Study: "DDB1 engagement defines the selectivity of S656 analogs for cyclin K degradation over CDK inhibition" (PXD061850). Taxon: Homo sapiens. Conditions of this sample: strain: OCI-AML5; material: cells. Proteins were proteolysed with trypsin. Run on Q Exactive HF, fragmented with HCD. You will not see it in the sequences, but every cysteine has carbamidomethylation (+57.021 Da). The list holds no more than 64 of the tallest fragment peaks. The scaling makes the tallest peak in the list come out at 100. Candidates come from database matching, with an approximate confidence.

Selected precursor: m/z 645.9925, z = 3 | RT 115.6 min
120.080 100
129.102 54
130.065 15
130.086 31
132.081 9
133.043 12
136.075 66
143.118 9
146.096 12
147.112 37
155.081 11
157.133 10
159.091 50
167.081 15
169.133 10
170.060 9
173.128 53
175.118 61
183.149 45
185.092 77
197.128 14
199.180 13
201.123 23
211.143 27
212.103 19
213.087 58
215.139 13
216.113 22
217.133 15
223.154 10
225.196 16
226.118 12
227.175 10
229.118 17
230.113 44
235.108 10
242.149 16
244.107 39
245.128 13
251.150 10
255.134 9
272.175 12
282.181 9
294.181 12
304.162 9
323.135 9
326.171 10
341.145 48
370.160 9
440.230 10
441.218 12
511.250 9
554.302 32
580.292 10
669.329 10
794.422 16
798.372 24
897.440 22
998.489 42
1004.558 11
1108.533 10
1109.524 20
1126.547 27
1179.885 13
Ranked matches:
#1 [Delta:H(2)C(2)]-DAQIGWIQTVEDLHER: 0.85
Calculated mass: 1934.9486 Da; Matched intensity: 35%; Cleavages seen: 12 of 15; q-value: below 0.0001; Source protein: Rab3 GTPase-activating protein non-catalytic subunit (RAB3GAP2, Q9H2M9); Protein positions: 427-442; Measured neutral mass: 1934.956 Da; Residues the ladder does not order: D1-A2, I4-G5, W6-I7
Peaks accounted for:
imm(W)	159.091
y1	175.118
a2	185.092
b2	213.087
y2	304.162
b3-H2O	323.135
b3	341.145
y3	441.218
b5	511.250
y4	554.302
y5	669.329
y6	798.372
y7	897.440
y8	998.489
y9-H2O	1108.533
y9-NH3	1109.524
y9	1126.547